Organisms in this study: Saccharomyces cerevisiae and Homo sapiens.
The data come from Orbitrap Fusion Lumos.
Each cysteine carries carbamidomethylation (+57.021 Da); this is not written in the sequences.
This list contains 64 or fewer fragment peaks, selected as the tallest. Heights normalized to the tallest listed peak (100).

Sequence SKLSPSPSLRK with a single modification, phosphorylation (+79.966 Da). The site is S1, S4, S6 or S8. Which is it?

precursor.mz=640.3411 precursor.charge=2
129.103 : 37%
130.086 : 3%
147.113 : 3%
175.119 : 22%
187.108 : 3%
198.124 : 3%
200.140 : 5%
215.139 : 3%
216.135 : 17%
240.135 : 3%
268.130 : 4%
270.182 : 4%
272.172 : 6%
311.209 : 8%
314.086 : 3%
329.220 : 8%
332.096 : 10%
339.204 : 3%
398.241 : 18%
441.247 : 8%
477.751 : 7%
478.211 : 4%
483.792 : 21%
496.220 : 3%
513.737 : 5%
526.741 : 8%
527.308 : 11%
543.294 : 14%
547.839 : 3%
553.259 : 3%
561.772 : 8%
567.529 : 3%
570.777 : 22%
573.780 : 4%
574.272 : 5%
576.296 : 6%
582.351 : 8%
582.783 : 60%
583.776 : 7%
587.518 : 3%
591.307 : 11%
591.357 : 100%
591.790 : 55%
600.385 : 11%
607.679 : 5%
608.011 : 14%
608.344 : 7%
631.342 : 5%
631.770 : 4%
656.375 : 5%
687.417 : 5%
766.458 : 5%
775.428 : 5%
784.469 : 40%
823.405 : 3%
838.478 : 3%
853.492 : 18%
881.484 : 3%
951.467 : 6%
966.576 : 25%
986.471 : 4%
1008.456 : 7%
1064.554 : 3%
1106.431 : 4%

The modified residue is S4: SKLS(ph)PSPSLRK. A modification at S4 accounts for b4 at 496.220, y6 at 687.417 and y7 at 784.469, whereas one at S6 does not. When tested against b2 at 216.135, b3 at 329.220 and y8 at 951.467, the placement at S4 holds and the placement at S1 does not. y5 at 600.385, y6 at 687.417 and y7 at 784.469 can be matched with the modification on S4, but not with it on S8.

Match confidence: almost certain
Peak labels: {"147.113": "y1", "600.385": "y5", "687.417": "y6", "784.469": "y7", "951.467": "y8", "1064.554": "y9", "216.135": "b2", "329.220": "b3", "496.220": "b4", "129.103": "y1-H2O", "130.086": "y1-NH3", "766.458": "y7-H2O", "853.492": "y8-H3PO4", "966.576": "y9-H3PO4", "483.792": "y9-H3PO4^2", "547.839": "y10-H3PO4^2", "198.124": "b2-H2O", "311.209": "b3-H2O", "398.241": "b4-H3PO4", "478.211": "b4-H2O", "591.357": "p-H3PO4^2", "631.342": "p-H2O^2"}